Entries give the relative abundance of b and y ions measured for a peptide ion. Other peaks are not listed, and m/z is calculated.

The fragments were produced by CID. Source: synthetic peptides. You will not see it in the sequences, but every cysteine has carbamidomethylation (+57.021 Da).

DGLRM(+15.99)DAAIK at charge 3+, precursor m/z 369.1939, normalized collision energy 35
[331.2340,1000] y_3; [410.7209,860] y_7 2+; [467.2629,740] y_8 2+; [495.7737,240] y_9 2+; [402.2711,220] y_4; [332.6703,210] y_6 2+
[260.1969,150] y_2; [286.1397,150] b_3; [517.2980,140] y_5; [388.1738,130] b_7 2+; [173.0557,100] b_2; [352.6552,90] b_6 2+
[147.1128,80] y_1; [295.1418,70] b_5 2+; [221.6241,40] b_4 2+; [259.1526,30] y_5 2+; [423.6924,30] b_8 2+; [664.3334,30] y_6
[201.6392,20] y_4 2+; [442.2408,20] b_4; [480.2344,20] b_9 2+; [846.3774,20] b_8; [589.2762,10] b_5

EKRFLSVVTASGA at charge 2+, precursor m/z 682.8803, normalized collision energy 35
[674.3984,1000] b_5; [959.5673,810] b_8; [566.3297,800] b_10 2+; [609.8457,770] b_11 2+; [638.3564,640] b_12 2+; [860.4988,350] b_7
[618.3589,330] y_12 2+; [406.1932,250] y_5; [505.2617,180] y_6; [1060.6150,170] b_9; [530.8111,150] b_9 2+; [480.2873,130] b_8 2+
[1131.6521,120] b_10; [234.1084,110] y_3; [604.3301,70] y_7; [305.1456,60] y_4; [761.4304,60] b_6; [414.2459,50] b_3
[561.3143,40] b_4; [554.3115,30] y_11 2+; [804.4462,30] y_9; [951.5146,30] y_10; [1107.6157,30] y_11; [1218.6841,20] b_11
[381.2189,10] b_6 2+

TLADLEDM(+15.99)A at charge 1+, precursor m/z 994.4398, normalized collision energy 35
[905.3921,1000] b_8; [758.3567,889] b_7; [780.3080,667] y_7; [643.3297,511] b_6; [709.2709,389] y_6; [594.2440,333] y_5
[514.2871,200] b_5; [481.1599,178] y_4; [352.1173,67] y_3; [401.2031,56] b_4; [893.3921,22] y_8

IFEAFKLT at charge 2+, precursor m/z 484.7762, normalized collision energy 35
[708.3926,1000] y_6; [233.1496,500] y_2; [261.1598,490] b_2; [579.3501,290] y_5; [849.4869,190] b_7; [508.3130,170] y_4
[390.2024,140] b_3; [461.2395,100] b_4; [855.4611,80] y_7; [361.2445,70] y_3; [736.4028,70] b_6; [425.2471,60] b_7 2+
[428.2342,60] y_7 2+; [608.3079,50] b_5

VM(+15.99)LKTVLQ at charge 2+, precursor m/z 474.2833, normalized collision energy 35
[801.4903,1000] b_7; [701.4556,880] y_6; [247.1111,320] b_2; [147.0764,270] y_1; [688.4062,270] b_6; [260.1605,260] y_2
[588.3715,230] y_5; [424.7491,200] y_7 2+; [360.1952,130] b_3; [460.2766,130] y_4; [589.3378,110] b_5; [401.2488,80] b_7 2+
[848.4910,60] y_7; [488.2901,30] b_4; [359.2289,20] y_3; [344.7068,10] b_6 2+

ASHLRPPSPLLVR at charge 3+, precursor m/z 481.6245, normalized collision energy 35
[574.3691,1000] y_10 2+; [517.8271,572] y_9 2+; [642.8986,524] y_11 2+; [597.4083,429] y_5; [472.2591,191] b_9 2+; [296.1353,143] b_3
[409.2194,143] b_4; [423.7327,143] b_8 2+; [439.7766,143] y_8 2+; [175.1190,95] y_1; [250.6814,95] y_4 2+; [299.2078,95] y_5 2+
[387.2714,95] y_3; [528.8011,95] b_10 2+; [565.3205,95] b_5; [585.3431,95] b_11 2+; [634.8773,95] b_12 2+

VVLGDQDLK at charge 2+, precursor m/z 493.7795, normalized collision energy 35
[788.4149,1000] y_7; [675.3308,310] y_6; [199.1441,280] b_2; [394.7111,220] y_7 2+; [312.2282,70] b_3; [727.3621,60] b_7
[260.1969,50] y_2; [618.3093,40] y_5; [444.2453,30] y_8 2+; [484.2766,30] b_5; [840.4462,30] b_8; [503.2824,20] y_4
[887.4833,20] y_8; [369.2496,10] b_4

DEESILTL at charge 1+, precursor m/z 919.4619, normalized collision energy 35
[788.3672,1000] b_7; [687.3196,750] b_6; [574.2355,210] b_5; [675.3923,100] y_6; [546.3497,60] y_5; [374.1194,50] b_3
[459.3177,40] y_4; [461.1514,30] b_4

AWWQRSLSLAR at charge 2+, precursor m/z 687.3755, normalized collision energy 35
[646.3882,1000] y_6; [1199.6320,727] b_10; [559.3562,403] y_5; [651.8569,377] y_10 2+; [1128.5948,377] b_9; [258.1237,234] b_2
[928.4788,234] b_7; [572.2616,221] b_4; [728.3627,195] b_5; [558.8173,182] y_9 2+; [802.4894,182] y_7; [446.2722,156] y_4
[1015.5108,156] b_8; [444.2030,91] b_3; [465.7776,91] y_8 2+; [600.3196,91] b_10 2+; [246.1561,78] y_2; [359.2401,78] y_3
[815.3947,65] b_6; [401.7483,52] y_7 2+; [408.2010,52] b_6 2+; [564.8011,52] b_9 2+; [930.5479,52] y_8; [1116.6272,52] y_9
[280.1818,39] y_5 2+; [323.6978,39] y_6 2+; [464.7430,39] b_7 2+; [508.2591,39] b_8 2+; [364.6850,26] b_5 2+

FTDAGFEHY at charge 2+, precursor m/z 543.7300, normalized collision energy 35
[838.3366,1000] y_7; [652.2725,510] y_5; [249.1234,280] b_2; [723.3097,240] y_6; [435.1874,170] b_4; [364.1503,140] b_3
[595.2511,110] y_4; [939.3843,110] y_8; [448.1827,80] y_3; [453.1931,60] b_8 2+; [492.2089,50] b_5; [319.1401,40] y_2
[470.1958,30] y_8 2+; [639.2773,30] b_6; [905.3788,30] b_8; [182.0812,10] y_1; [419.6719,10] y_7 2+; [768.3199,10] b_7

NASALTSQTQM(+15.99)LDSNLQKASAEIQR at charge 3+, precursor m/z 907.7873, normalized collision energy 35
[1133.0607,1000] y_20 2+; [1082.5367,860] y_19 2+; [1189.6027,540] y_21 2+; [1225.1212,410] y_22 2+; [974.9915,390] y_17 2+; [1268.6372,330] y_23 2+
[1039.0208,220] y_18 2+; [672.8651,200] y_12 2+; [860.4384,200] y_15 2+; [730.3786,160] y_13 2+; [786.9207,160] y_14 2+; [1030.5640,130] y_9
[703.3734,120] y_6; [774.4105,120] y_7; [924.4677,110] y_16 2+; [616.3413,90] y_5; [773.3788,90] b_8; [874.4265,90] b_9
[1053.5103,80] b_20 2+; [457.2405,70] b_5; [558.2882,70] b_6; [1002.4850,70] b_10; [1153.5500,70] b_22 2+; [629.3491,60] y_11 2+
[572.3276,50] y_10 2+; [1143.6481,50] y_10; [1149.5205,50] b_11; [1262.6045,50] b_12; [515.7856,40] y_9 2+; [545.3042,40] y_4
[645.3203,40] b_7; [1009.9942,40] b_19 2+; [1089.0288,40] b_21 2+; [1377.6315,40] b_13; [416.2616,30] y_3; [451.7563,30] y_8 2+
[1210.0922,30] b_23 2+; [1274.1215,30] b_24 2+; [1344.7230,30] y_12; [344.1565,20] b_4; [1257.6909,20] y_11; [1304.1558,20] y_24 2+
[303.1775,10] y_2